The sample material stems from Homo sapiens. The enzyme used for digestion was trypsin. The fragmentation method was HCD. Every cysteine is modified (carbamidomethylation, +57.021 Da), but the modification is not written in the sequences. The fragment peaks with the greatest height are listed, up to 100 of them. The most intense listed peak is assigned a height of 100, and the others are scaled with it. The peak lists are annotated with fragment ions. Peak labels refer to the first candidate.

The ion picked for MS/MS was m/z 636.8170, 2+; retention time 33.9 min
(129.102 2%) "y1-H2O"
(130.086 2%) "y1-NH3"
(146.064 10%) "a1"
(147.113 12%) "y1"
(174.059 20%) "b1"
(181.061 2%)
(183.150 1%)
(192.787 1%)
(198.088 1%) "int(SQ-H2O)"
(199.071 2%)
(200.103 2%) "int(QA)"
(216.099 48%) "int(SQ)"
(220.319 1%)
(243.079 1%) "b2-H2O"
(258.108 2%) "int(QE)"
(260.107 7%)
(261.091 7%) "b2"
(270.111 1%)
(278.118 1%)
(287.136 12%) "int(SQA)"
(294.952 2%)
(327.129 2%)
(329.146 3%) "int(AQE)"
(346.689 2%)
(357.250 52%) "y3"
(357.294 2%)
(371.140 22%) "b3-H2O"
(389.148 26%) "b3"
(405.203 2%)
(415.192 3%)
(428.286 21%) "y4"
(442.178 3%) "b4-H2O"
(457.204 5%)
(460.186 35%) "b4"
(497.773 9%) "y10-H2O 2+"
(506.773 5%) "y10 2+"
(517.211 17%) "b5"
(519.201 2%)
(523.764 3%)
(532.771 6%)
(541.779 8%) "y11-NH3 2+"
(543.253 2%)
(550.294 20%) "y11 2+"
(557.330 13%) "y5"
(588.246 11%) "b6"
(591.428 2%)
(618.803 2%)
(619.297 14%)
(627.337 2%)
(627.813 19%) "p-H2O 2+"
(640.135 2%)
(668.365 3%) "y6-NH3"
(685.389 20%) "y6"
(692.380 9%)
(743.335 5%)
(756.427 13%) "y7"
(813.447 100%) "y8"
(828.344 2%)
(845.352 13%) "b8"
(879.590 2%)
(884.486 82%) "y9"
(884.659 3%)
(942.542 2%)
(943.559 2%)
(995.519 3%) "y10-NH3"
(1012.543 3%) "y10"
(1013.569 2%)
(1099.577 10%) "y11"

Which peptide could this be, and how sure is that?
[+42.0106]-MSQAGAQEAPIK
Probability correct: 99%

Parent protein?
Musculoskeletal embryonic nuclear protein 1 (MUSTN1, Q8IVN3), residues 1 to 12.

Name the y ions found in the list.
y1, y3, y4, y5, y6, y7, y8, y9, y10 and y11.

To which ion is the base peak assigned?
What appears at m/z 813.447 is y8, namely the last 8 residues (GAQEAPIK), charge 1+.

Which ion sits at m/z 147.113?
m/z 147.113: y1, the last residue (K), charge 1+.